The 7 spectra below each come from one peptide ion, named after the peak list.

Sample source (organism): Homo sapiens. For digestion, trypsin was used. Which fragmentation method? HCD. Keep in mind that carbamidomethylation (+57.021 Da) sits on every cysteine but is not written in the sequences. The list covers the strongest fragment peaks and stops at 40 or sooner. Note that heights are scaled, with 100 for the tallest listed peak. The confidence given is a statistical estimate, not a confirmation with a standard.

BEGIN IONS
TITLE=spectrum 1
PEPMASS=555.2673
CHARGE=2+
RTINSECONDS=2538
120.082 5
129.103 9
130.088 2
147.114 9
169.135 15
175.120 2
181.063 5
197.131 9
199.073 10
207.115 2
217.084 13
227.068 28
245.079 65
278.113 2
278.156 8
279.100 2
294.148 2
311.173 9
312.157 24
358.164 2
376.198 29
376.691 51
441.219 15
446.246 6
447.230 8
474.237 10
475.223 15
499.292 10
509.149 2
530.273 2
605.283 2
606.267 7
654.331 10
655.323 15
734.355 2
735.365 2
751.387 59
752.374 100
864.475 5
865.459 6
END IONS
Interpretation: EDIPVN(deam)YMK
How sure: 99%
Formula: C49H76N10O17S; Mass error: +8.1 ppm; Taxon: Homo sapiens
Annotated peaks: y(1) at 147.114, y(2) at 278.156, y(3) at 441.219, y(5) at 655.323, y(6) at 752.374, y(6)++ at 376.691, y(7) at 865.459, b(2) at 245.079, b(3) at 358.164, y(1)-H2O at 129.103, y(1)-NH3 at 130.088, b(2)-H2O at 227.068, a(2) at 217.084, PV-CO internal at 169.135, PV internal at 197.131, N(deam)Y internal at 279.100, PVN(deam) internal at 312.157, PVN(deam)Y internal at 475.223, PVN(deam)YM internal at 606.267

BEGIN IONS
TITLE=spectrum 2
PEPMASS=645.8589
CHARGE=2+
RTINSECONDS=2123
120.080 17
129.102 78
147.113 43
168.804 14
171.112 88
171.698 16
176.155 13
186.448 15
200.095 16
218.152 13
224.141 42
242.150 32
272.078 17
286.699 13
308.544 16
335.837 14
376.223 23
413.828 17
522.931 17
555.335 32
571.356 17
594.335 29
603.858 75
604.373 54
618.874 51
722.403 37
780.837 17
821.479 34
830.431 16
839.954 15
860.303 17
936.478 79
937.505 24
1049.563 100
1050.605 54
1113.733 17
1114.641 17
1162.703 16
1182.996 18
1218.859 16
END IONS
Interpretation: (ac)-AKLDVQFAGTAK
How sure: 90%
Formula: C58H95N15O18; Mass error: +4.1 ppm; Taxon: Homo sapiens
Annotated peaks: y(1) at 147.113, y(2) at 218.152, y(4) at 376.223, y(6) at 594.335, y(9) at 936.478, y(10) at 1049.563, b(2) at 242.150, y(1)-H2O at 129.102, b(2)-H2O at 224.141, immonium F at 120.080

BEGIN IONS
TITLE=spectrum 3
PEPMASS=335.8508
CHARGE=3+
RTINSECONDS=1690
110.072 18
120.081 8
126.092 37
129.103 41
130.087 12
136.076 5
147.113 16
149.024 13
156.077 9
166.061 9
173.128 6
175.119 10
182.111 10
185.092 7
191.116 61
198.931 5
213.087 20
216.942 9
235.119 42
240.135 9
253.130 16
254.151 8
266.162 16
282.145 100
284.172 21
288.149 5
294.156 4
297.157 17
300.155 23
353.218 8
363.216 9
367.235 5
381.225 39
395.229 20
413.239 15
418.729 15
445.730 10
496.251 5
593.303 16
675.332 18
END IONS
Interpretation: (ac)-EKIPDPHK
How sure: 99%
Formula: C45H72N12O14; Mass error: +1.5 ppm; Taxon: Homo sapiens
Annotated peaks: y(1) at 147.113, y(2) at 284.172, y(3) at 381.225, y(3)++ at 191.116, y(4) at 496.251, y(5) at 593.303, y(5)++ at 297.157, b(2) at 300.155, b(3) at 413.239, y(1)-H2O at 129.103, y(1)-NH3 at 130.087, y(2)-H2O at 266.162, y(3)-H2O at 363.216, y(5)-H2O++ at 288.149, b(2)-H2O at 282.145, b(3)-H2O at 395.229, PD-CO internal at 185.092, PD internal at 213.087, PH internal at 235.119, immonium H at 110.072

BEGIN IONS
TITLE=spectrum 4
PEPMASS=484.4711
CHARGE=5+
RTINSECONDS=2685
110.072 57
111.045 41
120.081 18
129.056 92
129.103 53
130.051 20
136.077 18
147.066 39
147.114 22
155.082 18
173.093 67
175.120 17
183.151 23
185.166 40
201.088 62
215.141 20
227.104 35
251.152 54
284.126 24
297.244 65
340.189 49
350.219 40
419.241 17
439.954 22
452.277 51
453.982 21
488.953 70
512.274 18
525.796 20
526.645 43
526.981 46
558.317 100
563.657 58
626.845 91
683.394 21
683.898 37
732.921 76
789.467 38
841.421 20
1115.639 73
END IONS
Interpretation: ATEPLEAEIVLHPDSKYHLKK
How sure: 99%
Formula: C110H176N28O33; Mass error: +9.8 ppm; Taxon: Homo sapiens
Annotated peaks: y(1) at 147.114, y(7)++ at 452.277, y(9) at 1115.639, y(9)++ at 558.317, y(10)++ at 626.845, y(11)++ at 683.394, y(12)++ at 732.921, y(12)+++ at 488.953, y(13)++ at 789.467, y(13)+++ at 526.645, b(2) at 173.093, b(5) at 512.274, y(1)-H2O at 129.103, b(2)-H2O at 155.082, b(3)-H2O at 284.126, EA internal at 201.088, EP internal at 227.104, LH internal at 251.152, EPL internal at 340.189, VLH internal at 350.219, immonium H at 110.072, immonium Y at 136.077, y(13)+++ isotope at 526.981

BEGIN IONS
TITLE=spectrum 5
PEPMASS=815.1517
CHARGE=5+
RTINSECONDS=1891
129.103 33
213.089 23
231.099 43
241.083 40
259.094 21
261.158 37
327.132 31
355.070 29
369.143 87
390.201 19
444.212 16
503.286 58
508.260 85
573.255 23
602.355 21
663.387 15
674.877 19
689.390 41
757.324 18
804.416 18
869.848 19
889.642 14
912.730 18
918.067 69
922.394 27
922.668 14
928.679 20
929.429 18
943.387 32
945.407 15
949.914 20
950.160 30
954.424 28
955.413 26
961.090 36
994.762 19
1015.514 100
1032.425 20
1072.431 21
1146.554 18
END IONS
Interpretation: EEQMKEGEETEGSEEDDKENDKTEEMPNDSVLENK
How sure: 90%
Formula: C161H255N43O76S2; Mass error: +9.1 ppm; Taxon: Homo sapiens
Annotated peaks: y(2) at 261.158, y(3) at 390.201, y(4) at 503.286, y(5) at 602.355, y(6) at 689.390, y(7) at 804.416, y(9) at 1015.514, y(9)++ at 508.260, y(10) at 1146.554, y(24)+++ at 918.067, y(25)+++ at 961.090, y(26)+++ at 994.762, b(2) at 259.094, y(1)-H2O at 129.103, b(2)-H2O at 241.083, b(3)-H2O at 369.143, b(6)-H2O at 757.324, b(8)-H2O at 943.387, b(9)-H2O at 1072.431, a(2) at 231.099, PND internal at 327.132, KEGE internal at 444.212

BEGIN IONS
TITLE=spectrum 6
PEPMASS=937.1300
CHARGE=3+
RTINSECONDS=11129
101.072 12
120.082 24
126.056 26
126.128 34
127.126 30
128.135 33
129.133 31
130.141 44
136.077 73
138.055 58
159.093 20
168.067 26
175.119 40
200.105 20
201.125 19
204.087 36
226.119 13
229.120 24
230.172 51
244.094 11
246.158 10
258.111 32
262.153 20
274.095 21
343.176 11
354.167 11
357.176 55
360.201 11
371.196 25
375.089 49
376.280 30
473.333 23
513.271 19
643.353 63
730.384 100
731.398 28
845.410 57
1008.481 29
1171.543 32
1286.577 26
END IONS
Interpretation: VEQIAAIAQELNELDYYDSPSVNAR picked at isotope +1
How sure: 90%
Formula: C122H190N32O44; Taxon: Homo sapiens
Annotated peaks: y(1) at 175.119, y(2) at 246.158, y(3) at 360.201, y(6) at 643.353, y(7) at 730.384, y(8) at 845.410, y(9) at 1008.481, y(10) at 1171.543, y(11) at 1286.577, b(2) at 229.120, b(3) at 357.176, y(3)-NH3 at 343.176, a(2) at 201.125, AQ internal at 200.105, NE internal at 244.094, EQ internal at 258.111, EQI internal at 371.196, immonium Q at 101.072, immonium Y at 136.077

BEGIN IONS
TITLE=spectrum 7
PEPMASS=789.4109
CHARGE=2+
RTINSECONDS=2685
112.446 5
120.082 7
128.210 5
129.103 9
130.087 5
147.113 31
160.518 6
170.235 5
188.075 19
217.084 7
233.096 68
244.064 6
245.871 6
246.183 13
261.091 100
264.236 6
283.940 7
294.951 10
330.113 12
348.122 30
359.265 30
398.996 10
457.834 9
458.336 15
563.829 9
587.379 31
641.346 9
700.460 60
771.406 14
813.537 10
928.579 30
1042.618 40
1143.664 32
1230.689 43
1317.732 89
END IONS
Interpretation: MESSTNDIIEVIVK
How sure: 99%
Formula: C67H116N16O25S; Mass error: +3.4 ppm; Taxon: Homo sapiens
Annotated peaks: y(1) at 147.113, y(2) at 246.183, y(3) at 359.265, y(4) at 458.336, y(5) at 587.379, y(6) at 700.460, y(7) at 813.537, y(8) at 928.579, y(9) at 1042.618, y(10) at 1143.664, y(11) at 1230.689, y(12) at 1317.732, b(2) at 261.091, b(3) at 348.122, y(1)-H2O at 129.103, y(1)-NH3 at 130.087, y(10)-NH3++ at 563.829, b(3)-H2O at 330.113, a(2) at 233.096, ES internal at 217.084